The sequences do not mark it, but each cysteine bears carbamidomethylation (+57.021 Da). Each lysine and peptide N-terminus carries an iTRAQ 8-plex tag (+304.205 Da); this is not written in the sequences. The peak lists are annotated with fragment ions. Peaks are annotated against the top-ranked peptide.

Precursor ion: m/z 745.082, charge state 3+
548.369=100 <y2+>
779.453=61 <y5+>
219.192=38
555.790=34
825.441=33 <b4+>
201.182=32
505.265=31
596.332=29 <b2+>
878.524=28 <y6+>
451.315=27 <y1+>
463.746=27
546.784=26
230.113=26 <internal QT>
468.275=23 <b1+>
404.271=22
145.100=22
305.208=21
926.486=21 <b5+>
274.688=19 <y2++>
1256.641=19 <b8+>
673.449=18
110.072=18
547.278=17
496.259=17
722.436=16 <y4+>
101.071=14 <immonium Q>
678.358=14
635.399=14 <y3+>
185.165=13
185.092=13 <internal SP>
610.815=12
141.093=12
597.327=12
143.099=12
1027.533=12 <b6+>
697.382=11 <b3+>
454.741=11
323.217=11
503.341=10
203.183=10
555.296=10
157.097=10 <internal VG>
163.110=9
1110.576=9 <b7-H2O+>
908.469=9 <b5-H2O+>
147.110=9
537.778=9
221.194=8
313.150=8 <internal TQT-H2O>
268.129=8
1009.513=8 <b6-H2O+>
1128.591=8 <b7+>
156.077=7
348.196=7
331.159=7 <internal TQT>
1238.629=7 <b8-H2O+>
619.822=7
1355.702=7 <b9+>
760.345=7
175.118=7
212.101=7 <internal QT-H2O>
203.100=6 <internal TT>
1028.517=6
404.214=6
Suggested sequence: YQTQTTTQVVGSSPK - 0.99
Modifications: only the fixed ones
Theoretical neutral mass: 2232.2211 Da
Taxon: Penaeus vannamei
Observed mass: 2232.224 Da
Residues whose order the peaks leave open: none

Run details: Source species: Penaeus vannamei. Recorded for this sample: material: hepatopancreas; treatment: white spot syndrome virus infection; time: 12 h post infection. The protease here was trypsin. The spectra were recorded on Q Exactive HF.